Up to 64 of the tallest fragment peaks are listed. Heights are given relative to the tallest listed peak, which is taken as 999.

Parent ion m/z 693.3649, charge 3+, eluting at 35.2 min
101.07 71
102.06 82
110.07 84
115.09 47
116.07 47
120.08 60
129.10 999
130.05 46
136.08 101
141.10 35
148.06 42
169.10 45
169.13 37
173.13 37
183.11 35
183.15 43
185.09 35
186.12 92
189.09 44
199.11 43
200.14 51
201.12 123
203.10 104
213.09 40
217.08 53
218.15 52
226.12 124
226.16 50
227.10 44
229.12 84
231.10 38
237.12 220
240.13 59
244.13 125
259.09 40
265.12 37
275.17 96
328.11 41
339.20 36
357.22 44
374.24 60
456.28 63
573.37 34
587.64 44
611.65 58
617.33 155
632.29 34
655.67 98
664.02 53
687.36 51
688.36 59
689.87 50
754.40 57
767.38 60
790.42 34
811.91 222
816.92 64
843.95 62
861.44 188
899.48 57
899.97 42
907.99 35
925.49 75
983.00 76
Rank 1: IDKVDEERYDLEAKVGKA
Confidence: 99%
Alternative assignments: -
Calculated mass: 2077.0691 Da
Share of listed intensity explained: 35%
From protein: Troponin I (B9VJM2)
Residues: 68-85
Neutral mass: 2077.073 Da
Stretches of unproven order: E7-D10, L11-E12, A13-K14, K17-A18
Explained peaks:
218.15 y2
275.17 y3
374.24 y4
573.37 y6
689.87 y12++
754.40 y13++
811.91 y14++
861.44 y15++
925.49 y16++
617.33 y16+++
983.00 y17++
655.67 y17+++
229.12 b2
357.22 b3
456.28 b4
632.29 b10++
200.14 y2-H2O
339.20 b3-H2O
201.12 a2
687.36 parent-H2O+++
102.06 imm(E)
136.08 imm(Y)

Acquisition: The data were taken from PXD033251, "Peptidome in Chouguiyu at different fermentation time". Organism of origin: Siniperca chuatsi. Recorded for this sample: material: fermented fish (Chouguiyu); treatment: spontaneous fermentation; time: 8 days fermentation; extract: peptide extract (0.01 M HCl, ethanol deproteinised). Was there a digestion step? No, the peptides were measured without protease treatment. Setup: Q Exactive HF, HCD.